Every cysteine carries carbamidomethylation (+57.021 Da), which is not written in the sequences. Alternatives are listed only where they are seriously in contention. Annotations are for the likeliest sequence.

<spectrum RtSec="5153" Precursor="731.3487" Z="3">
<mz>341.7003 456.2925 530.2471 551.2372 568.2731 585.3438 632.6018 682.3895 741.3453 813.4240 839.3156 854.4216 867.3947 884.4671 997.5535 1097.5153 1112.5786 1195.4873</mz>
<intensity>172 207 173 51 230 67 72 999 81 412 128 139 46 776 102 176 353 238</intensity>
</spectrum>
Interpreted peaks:
| m/z | ion |
|---|---|
| 456.2925 | y4+ |
| 585.3438 | y5+ +E |
| 682.3895 | y6+ +P |
| 341.7003 | y6++ |
| 813.4240 | y7+ +M |
| 884.4671 | y8+ +A |
| 997.5535 | y9+ +I |
| 1112.5786 | y10+ +D |
| 839.3156 | b7+ |
| 1195.4873 | b10+ +LQD |
| 530.2471 | b5-H3PO4+ |
| 741.3453 | b7-H3PO4+ |
| 854.4216 | b8-H3PO4+ |
| 1097.5153 | b10-H3PO4+ |
| 568.2731 | int PNLQD |
Best match: MVVS(ph)MPNLQDIAMPELAPR, probability 99%
Modified residues: phosphorylation on S4
Precursor error: +0.1 ppm
Explained intensity: 96%
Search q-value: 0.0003
Protein match: DENN domain-containing protein 3 (DENND3, A2RUS2)
Species: Homo sapiens
Precursor neutral mass: 2191.024 Da
Order taken from the database: M1-N7, L8-Q9, L16-R19

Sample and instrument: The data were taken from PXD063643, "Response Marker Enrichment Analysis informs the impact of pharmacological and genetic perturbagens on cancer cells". The sample material stems from Homo sapiens. Sample details: strain: MV4-11; material: acute myeloid leukaemia cell line cells; health: acute myeloid leukaemia; treatment: cytarabine; dose: 2 µM; time: 2 h; extract: phosphopeptide enrichment (TiO2). The digestion used trypsin. For these measurements the instrument was Q Exactive.